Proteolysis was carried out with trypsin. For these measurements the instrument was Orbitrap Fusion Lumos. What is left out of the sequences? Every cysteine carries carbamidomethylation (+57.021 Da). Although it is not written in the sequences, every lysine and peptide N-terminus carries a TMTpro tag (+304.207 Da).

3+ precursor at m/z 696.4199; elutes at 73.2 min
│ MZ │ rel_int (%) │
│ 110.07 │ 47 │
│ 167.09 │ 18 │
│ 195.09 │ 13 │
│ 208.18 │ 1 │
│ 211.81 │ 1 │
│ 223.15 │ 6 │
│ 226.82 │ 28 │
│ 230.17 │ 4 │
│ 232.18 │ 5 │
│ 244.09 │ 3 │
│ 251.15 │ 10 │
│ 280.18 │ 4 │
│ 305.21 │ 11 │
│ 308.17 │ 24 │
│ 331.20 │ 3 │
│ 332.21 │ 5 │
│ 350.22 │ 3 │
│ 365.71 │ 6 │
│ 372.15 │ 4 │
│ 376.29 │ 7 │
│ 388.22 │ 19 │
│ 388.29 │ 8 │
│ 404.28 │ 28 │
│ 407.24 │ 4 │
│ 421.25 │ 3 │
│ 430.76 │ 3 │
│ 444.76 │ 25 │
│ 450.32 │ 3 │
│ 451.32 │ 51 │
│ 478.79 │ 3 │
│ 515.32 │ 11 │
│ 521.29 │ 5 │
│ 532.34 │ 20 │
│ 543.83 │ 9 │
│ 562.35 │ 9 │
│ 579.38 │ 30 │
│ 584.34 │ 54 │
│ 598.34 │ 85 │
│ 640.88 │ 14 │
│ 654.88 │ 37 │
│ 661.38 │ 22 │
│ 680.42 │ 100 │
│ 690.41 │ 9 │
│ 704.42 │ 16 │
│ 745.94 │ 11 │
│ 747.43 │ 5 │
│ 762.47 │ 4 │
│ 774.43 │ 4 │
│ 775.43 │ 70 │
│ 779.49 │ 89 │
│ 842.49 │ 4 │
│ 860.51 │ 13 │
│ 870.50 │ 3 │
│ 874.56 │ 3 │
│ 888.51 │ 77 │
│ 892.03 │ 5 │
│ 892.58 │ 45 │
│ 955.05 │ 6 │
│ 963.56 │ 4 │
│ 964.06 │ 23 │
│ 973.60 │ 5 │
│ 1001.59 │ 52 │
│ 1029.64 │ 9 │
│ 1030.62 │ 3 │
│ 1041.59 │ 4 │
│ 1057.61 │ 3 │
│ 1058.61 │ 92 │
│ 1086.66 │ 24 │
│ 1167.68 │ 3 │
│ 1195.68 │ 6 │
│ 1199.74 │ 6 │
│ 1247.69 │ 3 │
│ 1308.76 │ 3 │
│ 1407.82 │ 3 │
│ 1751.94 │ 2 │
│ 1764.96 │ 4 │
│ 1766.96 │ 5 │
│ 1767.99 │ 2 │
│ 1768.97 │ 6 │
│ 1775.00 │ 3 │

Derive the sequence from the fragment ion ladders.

Charge 3+ and m/z 696.4199 put the neutral mass of the precursor at 2086.238 Da.

y series read C-terminus first; origin at water plus a proton (19.018):
y1 451.32: +432.30 = K(+304.21)
y2 579.38: +128.06 = Q
y3 680.42: +101.04 = T
y4 779.49: +99.07 = V
y5 892.58: +113.09 = L/I
y6 1029.64: +137.06 = H
y7 1086.66: +57.02 = G
y8 1199.74: +113.08 = L/I
From the final y ion to the whole peptide (MH+): 887.51 = a gap, not read here

b fragments, read from the N-terminus, starting with one proton (1.007):
b1 404.28: +403.27 = V with the terminal +304.21
b2 532.34: +128.06 = Q
b3 661.38: +129.04 = E
b4 775.43: +114.05 = N
b5 888.51: +113.08 = L/I
b6 1001.59: +113.08 = L/I
b7 1058.61: +57.02 = G
b8 1195.68: +137.07 = H
b9 1308.76: +113.08 = L/I
b10 1407.82: +99.06 = V
MH+ - H2O - last b ion: 661.41 = a gap, not read here

VQENLIGHLVTQK matches; calculated mass 2086.240 Da. Caveat: nothing in these steps tells L from I.

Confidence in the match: secure
Identified fragments:
451.32  y(1)
579.38  y(2)
680.42  y(3)
779.49  y(4)
892.58  y(5)
1029.64  y(6)
515.32  y(6)^2+
1086.66  y(7)
543.83  y(7)^2+
1199.74  y(8)
842.49  y(12)^2+
404.28  b(1)
532.34  b(2)
661.38  b(3)
775.43  b(4)
888.51  b(5)
1001.59  b(6)
1058.61  b(7)
1195.68  b(8)
598.34  b(8)^2+
1308.76  b(9)
654.88  b(9)^2+
1407.82  b(10)
704.42  b(10)^2+
562.35  y(2)-17
762.47  y(4)-17
874.56  y(5)-18
870.50  b(5)-18
1041.59  b(7)-17
745.94  b(11)-18^2+
376.29  a(1)
747.43  a(4)
860.51  a(5)
973.60  a(6)
1030.62  a(7)
1167.68  a(8)
690.41  precursor-18^3+
167.09  int. GH-28
195.09  int. GH
223.15  int. HL-28
244.09  int. EN
251.15  int. HL
308.17  int. IGH
350.22  int. HLV
372.15  int. QEN
407.24  int. GHLV
421.25  int. LIGH
110.07  imm H
305.21  intact tag